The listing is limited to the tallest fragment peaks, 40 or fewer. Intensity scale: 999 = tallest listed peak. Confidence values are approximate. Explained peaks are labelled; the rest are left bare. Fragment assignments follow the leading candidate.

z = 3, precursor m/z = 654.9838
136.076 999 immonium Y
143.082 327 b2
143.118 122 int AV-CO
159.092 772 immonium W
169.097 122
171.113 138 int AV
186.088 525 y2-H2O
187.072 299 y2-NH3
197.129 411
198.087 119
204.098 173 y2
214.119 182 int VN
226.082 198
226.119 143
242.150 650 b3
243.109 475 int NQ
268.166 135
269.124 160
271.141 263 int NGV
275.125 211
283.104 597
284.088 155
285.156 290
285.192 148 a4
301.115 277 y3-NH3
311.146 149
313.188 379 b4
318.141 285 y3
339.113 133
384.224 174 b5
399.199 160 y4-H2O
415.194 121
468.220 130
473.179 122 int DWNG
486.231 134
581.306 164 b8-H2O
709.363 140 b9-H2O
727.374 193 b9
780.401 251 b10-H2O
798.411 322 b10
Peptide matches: {"AAVAAGGTQALYDWNGVNQG": "90%"}
Modified residues: none
Elemental formula: C85H127N25O29
Monoisotopic mass: 1961.9232 Da
Share of listed intensity explained: 70%
Bonds covered: 8 of 19
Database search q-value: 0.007
Species: Pseudomonas aeruginosa

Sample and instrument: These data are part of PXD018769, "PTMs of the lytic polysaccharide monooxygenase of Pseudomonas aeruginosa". The sample material stems from Pseudomonas aeruginosa. Experimental condition: material: purified CbpD protein. The protease here was trypsin. These spectra were measured on Q Exactive.